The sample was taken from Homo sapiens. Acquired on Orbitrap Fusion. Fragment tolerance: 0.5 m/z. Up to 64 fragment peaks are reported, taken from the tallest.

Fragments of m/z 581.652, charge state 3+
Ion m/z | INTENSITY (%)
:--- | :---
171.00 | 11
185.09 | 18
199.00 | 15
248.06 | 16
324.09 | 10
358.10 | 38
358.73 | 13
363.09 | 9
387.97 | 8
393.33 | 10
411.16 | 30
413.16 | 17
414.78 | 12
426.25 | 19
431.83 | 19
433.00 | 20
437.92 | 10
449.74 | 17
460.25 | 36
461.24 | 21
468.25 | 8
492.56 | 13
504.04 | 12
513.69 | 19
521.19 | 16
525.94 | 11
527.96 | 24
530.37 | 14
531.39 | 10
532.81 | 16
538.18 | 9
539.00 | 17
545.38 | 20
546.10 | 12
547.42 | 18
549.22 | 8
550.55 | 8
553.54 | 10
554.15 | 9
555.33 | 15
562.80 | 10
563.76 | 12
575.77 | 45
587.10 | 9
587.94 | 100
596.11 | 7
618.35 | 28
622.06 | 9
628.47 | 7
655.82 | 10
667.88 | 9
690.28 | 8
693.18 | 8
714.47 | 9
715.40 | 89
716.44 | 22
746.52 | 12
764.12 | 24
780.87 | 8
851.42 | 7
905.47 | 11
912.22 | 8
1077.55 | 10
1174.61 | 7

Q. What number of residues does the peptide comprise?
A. Number of residues: 15.

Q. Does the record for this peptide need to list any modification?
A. The answer is yes: a heavy SILAC label on K5, a heavy SILAC label on K9, a heavy SILAC label on K12 and a heavy SILAC label on R15.

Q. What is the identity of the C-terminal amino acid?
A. Arginine, symbol R.

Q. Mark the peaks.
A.
185.09: y1
411.16: y3
547.42: y4
618.35: y5
715.40: y6
358.10: y6 2+
851.42: y7
426.25: y7 2+
1077.55: y9
1174.61: y10
587.94: y10 2+
655.82: y11 2+
764.12: y13 2+
563.76: b10 2+
199.00: b2-H2O
437.92: b8-H2O 2+ or y11 3+
530.37: y9-H2O 2+ or y4-NH3
575.77: prec-H2O 3+
716.44: y6 isotope

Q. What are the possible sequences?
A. ESSEK(+8.01)PPEK(+8.01)PAK(+8.01)PER(+10.01) (0.99)